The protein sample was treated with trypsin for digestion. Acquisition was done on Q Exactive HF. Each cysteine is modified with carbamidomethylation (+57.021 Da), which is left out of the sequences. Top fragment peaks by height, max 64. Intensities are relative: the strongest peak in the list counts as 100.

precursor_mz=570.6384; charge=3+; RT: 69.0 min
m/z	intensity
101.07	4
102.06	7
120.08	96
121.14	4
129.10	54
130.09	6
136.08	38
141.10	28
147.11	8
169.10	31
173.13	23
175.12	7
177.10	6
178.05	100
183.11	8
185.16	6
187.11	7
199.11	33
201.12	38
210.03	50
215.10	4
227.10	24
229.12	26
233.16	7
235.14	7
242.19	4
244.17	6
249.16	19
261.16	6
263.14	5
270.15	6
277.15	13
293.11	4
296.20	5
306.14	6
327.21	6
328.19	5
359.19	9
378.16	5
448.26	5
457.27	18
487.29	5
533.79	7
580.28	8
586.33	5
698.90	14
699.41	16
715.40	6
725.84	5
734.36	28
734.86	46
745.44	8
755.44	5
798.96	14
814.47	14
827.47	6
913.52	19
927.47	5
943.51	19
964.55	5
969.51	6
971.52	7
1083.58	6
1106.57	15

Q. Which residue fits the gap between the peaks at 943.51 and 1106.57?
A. Delta = 163.06; match: tyrosine (Y) (residue mass 163.06).

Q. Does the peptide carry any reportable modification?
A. No.

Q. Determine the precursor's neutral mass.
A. Applying (m/z − 1.00728) × 3 yields 1708.893 Da.

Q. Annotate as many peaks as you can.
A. y1-H2O 129.10, a2 201.12, Y immonium 136.08, b2 229.12, y8 943.51, y9 1106.57, y7 814.47, y3 359.19, y1 147.11, E immonium 102.06, y4-H2O^2 235.14, y6 715.40, y1-NH3 130.09, b5-H2O 586.33, y4 487.29, b3 328.19

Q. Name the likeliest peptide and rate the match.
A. {"IDVYLYEVDIKPDK": "99%"}

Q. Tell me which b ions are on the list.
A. b2 and b3.

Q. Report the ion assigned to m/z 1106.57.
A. The peak at m/z 1106.57 is the ion y9, which here means the last 9 residues (YEVDIKPDK), charge 1+.

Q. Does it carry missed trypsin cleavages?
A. No missed sites.

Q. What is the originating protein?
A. Protein argonaute-3 (Ago3, Q8CJF9), residues 44 to 57.